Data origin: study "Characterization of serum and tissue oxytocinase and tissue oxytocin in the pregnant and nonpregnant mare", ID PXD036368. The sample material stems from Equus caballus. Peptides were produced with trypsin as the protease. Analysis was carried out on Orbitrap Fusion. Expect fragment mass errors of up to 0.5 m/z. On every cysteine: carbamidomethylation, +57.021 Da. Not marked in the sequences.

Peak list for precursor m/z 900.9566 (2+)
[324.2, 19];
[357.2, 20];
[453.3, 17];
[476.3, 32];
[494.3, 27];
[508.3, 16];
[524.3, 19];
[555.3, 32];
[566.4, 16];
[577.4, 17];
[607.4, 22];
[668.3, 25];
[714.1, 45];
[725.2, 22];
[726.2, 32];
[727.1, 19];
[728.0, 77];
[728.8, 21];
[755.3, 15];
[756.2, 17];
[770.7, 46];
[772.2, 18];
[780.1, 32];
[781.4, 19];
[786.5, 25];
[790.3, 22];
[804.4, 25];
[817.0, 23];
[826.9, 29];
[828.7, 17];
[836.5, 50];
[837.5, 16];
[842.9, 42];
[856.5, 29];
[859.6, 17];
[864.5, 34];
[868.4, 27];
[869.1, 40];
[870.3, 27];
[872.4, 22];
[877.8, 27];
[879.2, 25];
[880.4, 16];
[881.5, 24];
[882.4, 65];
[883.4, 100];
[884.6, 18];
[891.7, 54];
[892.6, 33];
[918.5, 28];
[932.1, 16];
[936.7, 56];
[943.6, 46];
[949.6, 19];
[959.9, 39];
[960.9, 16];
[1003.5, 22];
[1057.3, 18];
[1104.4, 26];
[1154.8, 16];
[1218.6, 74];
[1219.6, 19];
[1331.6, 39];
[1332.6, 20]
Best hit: LNEILNTM(+15.99)STIYSTGK [99%]
Theoretical neutral mass: 1799.8975 Da | Protein match: Angiotensin-converting enzyme (ACE2, A0A9L0TPT7) | Protein's organism: Equus caballus | Observed mass: 1799.899 Da | Residues the ladder does not order: L1-E3, S9-T10, Y12-K16
Annotated peaks: {"y11": 1218.6, "p-18^2": 891.7, "y12": 1331.6, "y5": 555.3, "y8": 856.5, "y10": 1104.4, "y6": 668.3, "y9": 1003.5, "b3": 357.2, "y12 13C": 1332.6, "b7-17": 781.4, "y11 13C": 1219.6, "b4-17": 453.3, "b5-17": 566.4}